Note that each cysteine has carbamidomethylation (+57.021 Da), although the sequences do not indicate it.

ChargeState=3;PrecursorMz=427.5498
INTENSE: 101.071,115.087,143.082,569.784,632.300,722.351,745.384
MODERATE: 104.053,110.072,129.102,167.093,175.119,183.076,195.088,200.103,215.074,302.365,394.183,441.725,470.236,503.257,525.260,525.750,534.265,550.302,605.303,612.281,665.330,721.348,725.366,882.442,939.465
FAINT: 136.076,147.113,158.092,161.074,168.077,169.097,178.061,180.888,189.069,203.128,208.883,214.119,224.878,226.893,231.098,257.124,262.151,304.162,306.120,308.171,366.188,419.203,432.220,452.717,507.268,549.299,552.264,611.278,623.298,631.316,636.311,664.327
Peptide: AAAQGHLQ(deam)AQER [99%]
Molecular formula: C52H85N19O19
Monoisotopic mass: 1279.6269 Da
Matched intensity: 69%
Backbone bonds with an ion: 11 of 11
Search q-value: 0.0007
Precursor neutral mass: 1279.628 Da
Order not fixed by the main ion series: none
Ions assigned:
101.07 → imm Q
110.07 → imm H
115.09 → a2
143.08 → b2
158.09 → y1-NH3
167.09 → internal-GH-CO
175.12 → y1
195.09 → internal-GH
200.10 → internal-AQ
214.12 → b3
257.12 → internal-AQG
304.16 → y2
308.17 → internal-GHL
394.18 → internal-AQGH
432.22 → y3
441.73 → y7 2+
470.24 → y8 2+
503.26 → y4
525.26 → y9-H2O 2+
525.75 → y9-NH3 2+
534.27 → y9 2+
569.78 → y10 2+
605.30 → y11 2+
632.30 → y5
745.38 → y6
882.44 → y7
939.47 → y8

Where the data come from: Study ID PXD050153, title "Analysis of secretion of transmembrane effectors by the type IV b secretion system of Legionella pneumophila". The biological material was derived from Legionella pneumophila. The protease used was trypsin. The fragmentation method was HCD, and the measurements were made on Q Exactive.